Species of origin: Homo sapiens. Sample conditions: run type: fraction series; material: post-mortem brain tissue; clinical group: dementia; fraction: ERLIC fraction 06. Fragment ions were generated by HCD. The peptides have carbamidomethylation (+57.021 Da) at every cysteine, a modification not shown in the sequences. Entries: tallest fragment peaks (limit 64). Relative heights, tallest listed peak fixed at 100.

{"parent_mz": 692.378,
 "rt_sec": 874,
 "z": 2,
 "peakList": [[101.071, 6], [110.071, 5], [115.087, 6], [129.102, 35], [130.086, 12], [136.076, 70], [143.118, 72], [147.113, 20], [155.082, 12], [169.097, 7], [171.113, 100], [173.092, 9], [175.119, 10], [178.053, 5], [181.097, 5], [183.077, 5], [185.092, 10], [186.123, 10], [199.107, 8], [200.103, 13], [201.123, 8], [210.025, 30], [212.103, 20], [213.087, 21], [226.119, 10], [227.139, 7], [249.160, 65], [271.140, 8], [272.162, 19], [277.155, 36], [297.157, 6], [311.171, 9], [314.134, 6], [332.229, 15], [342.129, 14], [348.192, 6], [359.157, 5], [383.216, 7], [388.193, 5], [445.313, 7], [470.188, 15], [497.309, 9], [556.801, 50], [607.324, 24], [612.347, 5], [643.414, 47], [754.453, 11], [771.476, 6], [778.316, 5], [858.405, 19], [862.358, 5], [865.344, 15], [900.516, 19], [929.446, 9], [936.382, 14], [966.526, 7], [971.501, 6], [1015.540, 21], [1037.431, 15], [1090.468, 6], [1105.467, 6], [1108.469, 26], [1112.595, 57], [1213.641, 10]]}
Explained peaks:
147.113 → y1
332.229 → y3
445.313 → y4
643.414 → y6
771.476 → y7
900.516 → y8
1015.540 → y9
1112.595 → y10
556.801 → y10++
1213.641 → y11
607.324 → y11++
171.113 → b2
272.162 → b3
129.102 → y1-H2O
130.086 → y1-NH3
754.453 → y7-NH3
143.118 → a2
181.097 → internal TP-H2O
185.092 → internal PD-CO
186.123 → internal GK
199.107 → internal TP
201.123 → internal VT
213.087 → internal PD
226.119 → internal QP
314.134 → internal TPD
342.129 → internal PDE
470.188 → internal PDEQ
497.309 → internal PTLGK
101.071 → imm(Q)
What it could be:
* AVTPDEQPTLGKK [0.99]
PTMs: none | Theoretical neutral mass: 1382.7405 Da | Backbone bonds with an ion: 9 of 12 | Protein match: Ermin (ERMN, Q8TAM6) | Position in protein: 235-247 | Organism: Homo sapiens | Neutral mass: 1382.741 Da | Residues whose order the peaks leave open: A1-V2, P8-T9, G11-K12